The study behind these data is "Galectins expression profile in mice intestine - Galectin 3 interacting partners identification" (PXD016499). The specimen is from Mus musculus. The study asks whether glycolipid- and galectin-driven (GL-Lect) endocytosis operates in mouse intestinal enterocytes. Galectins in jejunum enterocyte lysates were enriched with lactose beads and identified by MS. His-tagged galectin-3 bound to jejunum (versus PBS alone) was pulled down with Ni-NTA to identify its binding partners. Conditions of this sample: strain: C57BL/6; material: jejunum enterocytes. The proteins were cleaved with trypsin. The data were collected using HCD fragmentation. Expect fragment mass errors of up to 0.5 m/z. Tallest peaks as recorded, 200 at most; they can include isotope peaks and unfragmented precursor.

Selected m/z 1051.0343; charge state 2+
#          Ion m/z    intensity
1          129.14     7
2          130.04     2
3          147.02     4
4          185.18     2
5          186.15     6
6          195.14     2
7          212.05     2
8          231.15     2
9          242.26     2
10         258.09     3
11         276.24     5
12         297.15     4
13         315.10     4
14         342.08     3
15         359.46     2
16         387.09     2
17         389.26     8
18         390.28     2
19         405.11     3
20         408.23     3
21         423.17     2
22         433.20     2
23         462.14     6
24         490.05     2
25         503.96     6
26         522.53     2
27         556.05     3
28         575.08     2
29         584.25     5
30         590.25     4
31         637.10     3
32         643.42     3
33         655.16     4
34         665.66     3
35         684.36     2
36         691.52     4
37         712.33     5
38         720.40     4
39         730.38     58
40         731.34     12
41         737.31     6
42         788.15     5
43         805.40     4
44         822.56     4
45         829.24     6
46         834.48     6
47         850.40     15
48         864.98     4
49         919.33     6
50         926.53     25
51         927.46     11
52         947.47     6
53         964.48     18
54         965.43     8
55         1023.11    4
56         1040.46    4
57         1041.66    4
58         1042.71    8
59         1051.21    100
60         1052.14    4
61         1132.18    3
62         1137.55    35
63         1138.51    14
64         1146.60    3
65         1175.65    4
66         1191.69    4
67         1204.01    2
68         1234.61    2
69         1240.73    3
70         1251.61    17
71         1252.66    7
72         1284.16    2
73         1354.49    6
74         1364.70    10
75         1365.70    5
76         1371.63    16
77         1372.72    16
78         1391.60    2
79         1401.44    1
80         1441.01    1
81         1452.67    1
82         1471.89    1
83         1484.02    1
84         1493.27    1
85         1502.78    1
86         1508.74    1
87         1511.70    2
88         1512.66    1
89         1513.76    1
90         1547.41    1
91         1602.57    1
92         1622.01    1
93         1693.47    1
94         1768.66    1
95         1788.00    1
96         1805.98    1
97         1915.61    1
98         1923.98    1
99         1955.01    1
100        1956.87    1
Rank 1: GKEFQFLNPNPVPEDLEK
Confidence: 99%
PTMs: none; Elemental formula: C96H145N23O30; Explained intensity: 59%; Bonds covered: 14 of 17; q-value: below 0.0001; Observed mass: 2100.054 Da; Stretches of unproven order: G1-K2, P13-D15
Assignments:
| m/z | ion |
|---|---|
| 147.02 | y1 |
| 276.24 | y2 |
| 389.26 | y3 |
| 730.38 | y6 |
| 829.24 | y7 |
| 926.53 | y8 |
| 1040.46 | y9 |
| 1137.55 | y10 |
| 1251.61 | y11 |
| 1364.70 | y12 |
| 1511.70 | y13 |
| 186.15 | b2 |
| 315.10 | b3 |
| 462.14 | b4 |
| 590.25 | b5 |
| 737.31 | b6 |
| 850.40 | b7 |
| 964.48 | b8 |
| 1175.65 | b10 |
| 1371.63 | b12 |
| 1955.01 | b17 |
| 129.14 | y1-18 |
| 258.09 | y2-18 |
| 712.33 | y6-18 |
| 1234.61 | y11-17 |
| 297.15 | b3-18 |
| 720.40 | b6-17 |
| 947.47 | b8-17 |
| 822.56 | a7 |
| 390.28 | y3 13C |
| 731.34 | y6 13C |
| 927.46 | y8 13C |
| 965.43 | b8 13C |
| 1138.51 | y10 13C |
| 1252.66 | y11 13C |
| 1365.70 | y12 13C |
| 1372.72 | b12 13C |
| 1512.66 | y13 13C |